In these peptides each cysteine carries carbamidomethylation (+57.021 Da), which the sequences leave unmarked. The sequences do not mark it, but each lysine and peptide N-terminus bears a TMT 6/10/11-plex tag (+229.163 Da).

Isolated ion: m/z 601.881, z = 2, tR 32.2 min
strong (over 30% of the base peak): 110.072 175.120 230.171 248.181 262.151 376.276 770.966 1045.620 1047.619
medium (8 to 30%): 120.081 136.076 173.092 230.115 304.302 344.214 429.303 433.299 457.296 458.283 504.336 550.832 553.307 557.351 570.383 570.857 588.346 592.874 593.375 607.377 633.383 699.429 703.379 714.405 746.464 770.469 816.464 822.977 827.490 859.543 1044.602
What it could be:
1. NLLEAGK (99%)
Modifications: only the fixed ones
Formula: C48[13C]8H97N11[15N]2O15
Cleavages seen: 6 of 6
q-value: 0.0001
From protein: RNA binding motif protein 28 (Rbm28, D4A5K7)
Residues: 144-150
Organism: Rattus norvegicus
Neutral mass: 1201.747 Da
Residues whose order the peaks leave open: none
Annotation:
  376.276 y1
  433.299 y2
  504.336 y3
  633.383 y4
  746.464 y5
  859.543 y6
  344.214 b1
  457.296 b2
  570.383 b3
  699.429 b4
  770.469 b5
  827.490 b6
  429.303 a2
  592.874 precursor-H2O²⁺
  593.375 precursor-NH3²⁺
  230.171 tag ion

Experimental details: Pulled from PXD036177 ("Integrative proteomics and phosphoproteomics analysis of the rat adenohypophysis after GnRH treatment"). Species of origin: Rattus norvegicus. The sample: material: adenohypophysis; multiplexed conditions: negative control and GnRH (gonadorelin) treated. Protein cleavage by trypsin. Instrument: Q Exactive HF; fragmentation: HCD.